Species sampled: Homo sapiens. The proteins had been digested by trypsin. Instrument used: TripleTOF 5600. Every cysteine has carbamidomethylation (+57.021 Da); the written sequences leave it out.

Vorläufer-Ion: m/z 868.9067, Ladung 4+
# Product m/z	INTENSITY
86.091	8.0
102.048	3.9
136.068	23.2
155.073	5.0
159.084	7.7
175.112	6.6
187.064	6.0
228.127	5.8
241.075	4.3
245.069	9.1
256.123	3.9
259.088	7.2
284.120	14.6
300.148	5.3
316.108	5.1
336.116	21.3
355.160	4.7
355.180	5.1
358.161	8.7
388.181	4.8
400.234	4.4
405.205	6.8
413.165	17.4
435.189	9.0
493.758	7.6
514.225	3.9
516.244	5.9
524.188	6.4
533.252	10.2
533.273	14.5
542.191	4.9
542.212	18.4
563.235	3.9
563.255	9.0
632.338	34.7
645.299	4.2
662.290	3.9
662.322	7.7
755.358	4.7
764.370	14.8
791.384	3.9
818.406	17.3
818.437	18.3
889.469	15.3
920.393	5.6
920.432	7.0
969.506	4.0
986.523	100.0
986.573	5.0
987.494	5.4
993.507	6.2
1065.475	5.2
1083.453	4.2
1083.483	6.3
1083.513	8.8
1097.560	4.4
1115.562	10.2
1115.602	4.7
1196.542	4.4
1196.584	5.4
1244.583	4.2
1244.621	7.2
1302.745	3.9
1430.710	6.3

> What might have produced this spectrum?
DGYVQVEEYIADLYSAEPGEEEPAWVQTER (prob. 99%)

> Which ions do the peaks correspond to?
986.52 y8; 632.34 y5; 336.12 b3; 542.21 int. PGEEE; 413.17 int. EPGE; 818.41 y6; 889.47 y7; 764.37 y13^2+; 533.27 y4; 1115.56 y9; 563.26 b5; 435.19 b4; 358.16 int. VEE; 662.32 b6; 493.76 y8^2+; 405.21 y3; 516.24 y4-17; 920.39 b8; 355.18 int. PAW; 388.18 y3-17; 755.36 y13-18^2+; 355.16 int. AEPG; 1196.54 b10; 1083.45 b9; 645.30 b6-17; 1244.58 y10

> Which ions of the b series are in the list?
b3, b4, b5, b6, b8, b9 and b10.

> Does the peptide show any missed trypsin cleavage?
Zero.

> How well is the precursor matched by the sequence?
The mass error is +10.0 ppm, as the calculated m/z is 868.8980.

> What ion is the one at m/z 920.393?
Ion b8 is the peak at m/z 920.393: the first 8 residues (DGYVQVEE), charge 1+.